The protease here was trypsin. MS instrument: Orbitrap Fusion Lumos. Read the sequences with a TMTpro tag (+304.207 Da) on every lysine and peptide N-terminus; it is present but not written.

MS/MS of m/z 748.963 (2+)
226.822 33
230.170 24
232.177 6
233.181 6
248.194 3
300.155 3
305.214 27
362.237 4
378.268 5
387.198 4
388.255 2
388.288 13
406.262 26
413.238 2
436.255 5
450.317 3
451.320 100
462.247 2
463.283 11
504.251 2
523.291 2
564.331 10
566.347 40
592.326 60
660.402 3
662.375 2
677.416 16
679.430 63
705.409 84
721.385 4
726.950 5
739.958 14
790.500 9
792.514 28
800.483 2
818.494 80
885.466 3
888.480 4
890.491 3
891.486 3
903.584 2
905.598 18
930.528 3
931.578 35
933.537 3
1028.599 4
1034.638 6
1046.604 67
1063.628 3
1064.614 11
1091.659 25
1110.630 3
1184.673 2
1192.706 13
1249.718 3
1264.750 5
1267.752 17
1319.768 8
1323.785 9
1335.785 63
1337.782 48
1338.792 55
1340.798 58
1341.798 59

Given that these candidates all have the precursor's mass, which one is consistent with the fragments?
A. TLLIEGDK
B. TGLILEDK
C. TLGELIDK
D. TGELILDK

Answer: D (TGELILDK).

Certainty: confident, 99%
Fragment ions: int GEL 300.155, intact tag 305.214, a1 378.268, b1 406.262, int GELI 413.238, y1 451.320, b2 463.283, a3 564.331, y2 566.347, b3 592.326, a4 677.416, y3 679.430, b4 705.409, parent-18^2 739.958, a5 790.500, y4 792.514, b5-18 800.483, b5 818.494, a6 903.584, y5 905.598, b6 931.578, b7-18 1028.599, y6 1034.638, b7 1046.604, y7 1091.659